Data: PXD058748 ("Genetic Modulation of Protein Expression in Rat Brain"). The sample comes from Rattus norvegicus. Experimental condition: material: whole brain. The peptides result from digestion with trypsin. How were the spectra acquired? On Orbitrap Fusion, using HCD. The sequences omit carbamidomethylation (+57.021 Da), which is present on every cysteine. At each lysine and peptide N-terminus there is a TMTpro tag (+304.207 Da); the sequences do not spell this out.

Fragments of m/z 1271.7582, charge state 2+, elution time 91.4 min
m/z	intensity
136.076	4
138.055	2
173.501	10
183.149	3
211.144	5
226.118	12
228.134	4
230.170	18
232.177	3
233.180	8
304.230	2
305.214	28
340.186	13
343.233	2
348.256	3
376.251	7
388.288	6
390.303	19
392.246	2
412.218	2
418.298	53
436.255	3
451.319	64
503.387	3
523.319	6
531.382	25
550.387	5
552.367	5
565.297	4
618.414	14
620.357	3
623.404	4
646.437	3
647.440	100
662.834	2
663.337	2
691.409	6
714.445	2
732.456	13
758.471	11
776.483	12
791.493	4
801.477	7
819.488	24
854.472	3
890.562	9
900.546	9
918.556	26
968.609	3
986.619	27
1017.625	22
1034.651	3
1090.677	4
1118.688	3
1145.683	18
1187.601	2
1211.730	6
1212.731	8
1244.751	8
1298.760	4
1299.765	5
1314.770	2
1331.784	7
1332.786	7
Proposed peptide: LLSNSVVQVSPQPLEPVK
Assignment confidence: very high
Theoretical neutral mass: 2541.5027 Da
Share of listed intensity explained: 84%
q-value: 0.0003
Organism: Rattus norvegicus
Order not fixed by the main ion series: P11-Q12, P13-L14
Peak labels: 647.440 (y3) | 451.319 (y1) | 418.298 (b1) | 305.214 (whole tag) | 986.619 (y6) | 918.556 (b6) | 531.382 (b2) | 819.488 (b5) | 1017.625 (b7) | 390.303 (a1) | 1145.683 (b8) | 618.414 (b3) | 340.186 (internal PLE) | 732.456 (b4) | 776.483 (y4) | 226.118 (internal PQ) | 758.471 (y4-H2O) | 900.546 (b6-H2O) | 890.562 (a6) | 1212.731 (y8 isotope) | 1244.751 (b9) | 1332.786 (b10 isotope) | 1331.784 (b10) | 801.477 (b5-H2O) | 1211.730 (y8) | 550.387 (y2) | 211.144 (internal PL) | 1299.765 (y9 isotope) | 565.297 (internal PQPLE) | 791.493 (a5) | 228.134 (internal VQ) | 1298.760 (y9) | 183.149 (internal PL-CO) | 968.609 (y6-H2O) | 503.387 (a2) | 436.255 (internal PQPL) | 714.445 (b4-H2O) | 412.218 (internal QVSP)